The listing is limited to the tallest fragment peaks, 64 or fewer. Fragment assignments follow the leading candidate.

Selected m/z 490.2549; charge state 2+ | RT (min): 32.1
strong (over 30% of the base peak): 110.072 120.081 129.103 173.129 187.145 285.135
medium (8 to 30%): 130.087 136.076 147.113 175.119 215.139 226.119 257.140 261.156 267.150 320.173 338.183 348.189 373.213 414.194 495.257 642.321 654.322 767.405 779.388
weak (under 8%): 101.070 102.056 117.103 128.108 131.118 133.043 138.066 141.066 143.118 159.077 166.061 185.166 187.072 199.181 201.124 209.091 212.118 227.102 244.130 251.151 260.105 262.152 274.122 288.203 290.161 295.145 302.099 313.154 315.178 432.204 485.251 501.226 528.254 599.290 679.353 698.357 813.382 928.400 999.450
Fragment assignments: 110.072 Imm-H; 120.081 Imm-F; 129.103 y1-H2O; 130.087 y1-NH3; 147.113 y1; 173.129 a2; 201.124 b2; 244.130 y2-NH3; 251.151 internal-IH; 257.140 internal-HF-CO; 261.156 y2; 267.150 internal-FF-CO; 285.135 internal-HF; 295.145 internal-FF; 313.154 y5-NH3++; 320.173 b3-H2O; 338.183 b3; 348.189 y3; 432.204 internal-HFF; 485.251 b4; 495.257 y4; 642.321 y5; 779.388 y6
Matches:
* SIHFFSNK (99%)
PTMs: none
Molecular formula: C46H66N12O12
Calculated monoisotopic mass: 978.4923 Da
Bond coverage: 6 of 7
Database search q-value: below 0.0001
Observed mass: 978.495 Da
Order not shown by the fragments: S1-I2
Likely also present: VC[Carbamidomethyl]IVADDVAHESR (3+), giving 175.119 y1; 260.105 b2; 262.152 y2; 528.254 y4; 599.290 y5; 698.357 y6; 813.382 y7; 999.450 y9

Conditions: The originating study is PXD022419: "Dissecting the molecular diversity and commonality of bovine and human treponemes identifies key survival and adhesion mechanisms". Sample details: material: cell pellet. Proteolytic enzyme: trypsin. Instrument used: Q Exactive.